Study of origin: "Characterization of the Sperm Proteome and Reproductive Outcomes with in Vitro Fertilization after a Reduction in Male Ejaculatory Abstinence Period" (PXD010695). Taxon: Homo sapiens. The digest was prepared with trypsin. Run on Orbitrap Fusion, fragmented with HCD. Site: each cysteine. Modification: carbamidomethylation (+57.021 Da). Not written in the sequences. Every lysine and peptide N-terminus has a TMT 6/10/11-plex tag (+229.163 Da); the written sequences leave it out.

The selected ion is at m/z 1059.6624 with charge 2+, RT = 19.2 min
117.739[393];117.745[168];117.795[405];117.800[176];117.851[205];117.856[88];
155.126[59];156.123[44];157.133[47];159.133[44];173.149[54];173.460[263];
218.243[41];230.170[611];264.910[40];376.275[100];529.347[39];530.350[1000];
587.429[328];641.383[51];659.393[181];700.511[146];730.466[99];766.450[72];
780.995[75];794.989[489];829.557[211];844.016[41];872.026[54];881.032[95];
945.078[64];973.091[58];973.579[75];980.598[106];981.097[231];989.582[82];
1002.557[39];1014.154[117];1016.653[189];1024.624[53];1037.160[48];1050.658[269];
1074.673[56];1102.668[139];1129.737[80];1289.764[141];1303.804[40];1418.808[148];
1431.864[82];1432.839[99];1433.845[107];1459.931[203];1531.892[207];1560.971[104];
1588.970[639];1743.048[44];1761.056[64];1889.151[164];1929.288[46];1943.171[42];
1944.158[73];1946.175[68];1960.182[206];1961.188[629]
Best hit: KLECLKEPGK
Confidence: firm, 99%
Modifications: only the fixed ones; Precursor error: +2.3 ppm; Matched intensity: 55%; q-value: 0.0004; Source protein: Calcium-binding tyrosine phosphorylation-regulated protein (CABYR, O75952); Location: 79-88; Precursor neutral mass: 2117.310 Da; Stretches of unproven order: P8-G9
Annotated peaks:
376.275: y1
530.350: y3
659.393: y4
1016.653: y5
1129.737: y6
1289.764: y7
1418.808: y8
1531.892: y9
766.450: y9^2+
587.429: b1
700.511: b2
829.557: b3
989.582: b4
1102.668: b5
1459.931: b6
730.466: b6^2+
1588.970: b7
794.989: b7^2+
1743.048: b9
872.026: b9^2+
641.383: y4-H2O
1074.673: a5
1560.971: a7
1050.658: parent-H2O^2+
230.170: tag ion